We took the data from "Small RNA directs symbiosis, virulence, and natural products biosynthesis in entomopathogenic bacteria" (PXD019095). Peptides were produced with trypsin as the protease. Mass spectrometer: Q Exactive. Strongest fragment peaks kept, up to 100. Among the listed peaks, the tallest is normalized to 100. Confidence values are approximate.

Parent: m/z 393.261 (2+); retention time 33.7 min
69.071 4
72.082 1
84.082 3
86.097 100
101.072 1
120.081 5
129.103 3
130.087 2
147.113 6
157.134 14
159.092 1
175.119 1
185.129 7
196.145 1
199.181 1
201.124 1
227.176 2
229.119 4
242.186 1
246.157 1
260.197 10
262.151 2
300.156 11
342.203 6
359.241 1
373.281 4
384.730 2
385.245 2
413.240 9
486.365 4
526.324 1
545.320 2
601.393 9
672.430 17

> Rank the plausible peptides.
IADIIIK, almost certain, 99%

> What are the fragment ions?
- Imm-K-NH3, 84.08
- Imm-L/I, 86.10
- y1-H2O, 129.10
- y1-NH3, 130.09
- y1, 147.11
- a2, 157.13
- b2, 185.13
- internal II-CO, 199.18
- internal DI-CO, 201.12
- internal II, 227.18
- internal DI, 229.12
- y2-H2O, 242.19
- y2, 260.20
- b3, 300.16
- internal DII, 342.20
- y3, 373.28
- a4, 385.25
- b4, 413.24
- y4, 486.37
- b5, 526.32
- y5, 601.39
- y6, 672.43